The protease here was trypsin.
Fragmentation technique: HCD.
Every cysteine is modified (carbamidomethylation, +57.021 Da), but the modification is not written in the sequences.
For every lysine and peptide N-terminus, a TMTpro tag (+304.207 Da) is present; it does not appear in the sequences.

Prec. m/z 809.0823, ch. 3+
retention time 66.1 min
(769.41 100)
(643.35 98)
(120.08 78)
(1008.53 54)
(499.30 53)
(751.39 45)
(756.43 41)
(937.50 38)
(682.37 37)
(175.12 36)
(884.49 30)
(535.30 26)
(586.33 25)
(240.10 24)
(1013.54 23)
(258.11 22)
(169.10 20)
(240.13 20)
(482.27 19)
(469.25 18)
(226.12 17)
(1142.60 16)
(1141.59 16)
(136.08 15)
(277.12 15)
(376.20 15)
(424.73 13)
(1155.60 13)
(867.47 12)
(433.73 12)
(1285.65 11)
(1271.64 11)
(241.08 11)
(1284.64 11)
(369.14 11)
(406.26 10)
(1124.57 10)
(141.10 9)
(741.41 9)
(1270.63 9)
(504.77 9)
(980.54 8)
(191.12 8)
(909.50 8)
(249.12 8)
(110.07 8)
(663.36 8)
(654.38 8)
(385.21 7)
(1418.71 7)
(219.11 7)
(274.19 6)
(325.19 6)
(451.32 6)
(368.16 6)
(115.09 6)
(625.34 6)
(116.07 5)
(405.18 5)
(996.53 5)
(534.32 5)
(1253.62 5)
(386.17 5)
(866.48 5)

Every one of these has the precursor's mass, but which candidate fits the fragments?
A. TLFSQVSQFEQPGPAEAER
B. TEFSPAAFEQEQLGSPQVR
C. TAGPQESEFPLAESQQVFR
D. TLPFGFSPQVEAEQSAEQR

Option B. Series b and y, matched ions: 2 for A, 18 for B, 3 for C and 2 for D.

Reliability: confident
Fragment annotation: 175.12 y1 | 274.19 y2 | 499.30 y4 | 586.33 y5 | 643.35 y6 | 756.43 y7 | 884.49 y8 | 1013.54 y9 | 1141.59 y10 | 1270.63 y11 | 406.26 b1 | 535.30 b2 | 682.37 b3 | 769.41 b4 | 937.50 b6 | 1008.53 b7 | 1155.60 b8 | 1284.64 b9 | 482.27 y4-NH3 | 625.34 y6-H2O | 866.48 y8-H2O | 867.47 y8-NH3 | 1124.57 y10-NH3 | 751.39 b4-H2O | 654.38 a3 | 741.41 a4 | 909.50 a6 | 980.54 a7 | 141.10 int(PA-CO) | 169.10 int(PA) | 191.12 int(AF-CO) | 219.11 int(AF) | 226.12 int(PQ) | 240.10 int(EQ-H2O) | 240.13 int(PAA) | 249.12 int(EF-CO) | 258.11 int(EQ) | 277.12 int(EF) | 325.19 int(PQV) | 368.16 int(QEQ-H2O) | 386.17 int(QEQ) | 405.18 int(FEQ) | 120.08 immonium F | 1142.60 y10 M+1 | 1271.64 y11 M+1 | 1285.65 b9 M+1